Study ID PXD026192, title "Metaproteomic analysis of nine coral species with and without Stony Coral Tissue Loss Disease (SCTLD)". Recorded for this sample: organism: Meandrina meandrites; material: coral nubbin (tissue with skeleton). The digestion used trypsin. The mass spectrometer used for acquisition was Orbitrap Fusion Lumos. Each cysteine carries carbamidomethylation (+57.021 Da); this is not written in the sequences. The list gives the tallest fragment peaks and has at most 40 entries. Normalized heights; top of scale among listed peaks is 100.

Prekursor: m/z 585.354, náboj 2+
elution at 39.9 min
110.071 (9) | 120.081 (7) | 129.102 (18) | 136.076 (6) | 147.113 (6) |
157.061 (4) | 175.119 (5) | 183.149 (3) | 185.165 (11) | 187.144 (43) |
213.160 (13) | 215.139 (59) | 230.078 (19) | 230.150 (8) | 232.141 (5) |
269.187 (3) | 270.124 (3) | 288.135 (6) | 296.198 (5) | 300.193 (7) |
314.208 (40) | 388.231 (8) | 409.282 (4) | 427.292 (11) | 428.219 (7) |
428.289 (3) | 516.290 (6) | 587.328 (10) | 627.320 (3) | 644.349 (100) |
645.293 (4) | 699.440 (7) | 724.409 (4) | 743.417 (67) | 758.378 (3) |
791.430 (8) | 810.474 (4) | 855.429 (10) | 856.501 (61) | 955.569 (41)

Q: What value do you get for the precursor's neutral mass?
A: The expression (m/z − 1.00728) × 2 evaluates to 1168.693 Da.

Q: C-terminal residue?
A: R = arginine.

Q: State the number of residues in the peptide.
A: 12 amino acid residues.

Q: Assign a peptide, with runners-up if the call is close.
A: TLVLVGAQGVGR - 99%

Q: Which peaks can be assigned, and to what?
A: {"y1": 175.119, "internal LV-CO": 185.165, "a2": 187.144, "internal LV": 213.160, "b2": 215.139, "y2": 232.141, "b3-H2O": 296.198, "b3": 314.208, "y4": 388.231, "b4-H2O": 409.282, "b4": 427.292, "y5": 516.290, "y6": 587.328, "y7-NH3": 627.320, "y7": 644.349, "y8": 743.417, "y9": 856.501, "y10": 955.569}

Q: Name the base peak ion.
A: You are looking at y7 at m/z 644.349, which corresponds to the last 7 residues (GAQGVGR), charge 1+.

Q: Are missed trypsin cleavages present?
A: Missed cleavages: none.

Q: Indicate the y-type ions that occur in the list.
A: y1, y2, y4, y5, y6, y7, y8, y9 and y10.

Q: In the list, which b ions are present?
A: b2, b3 and b4.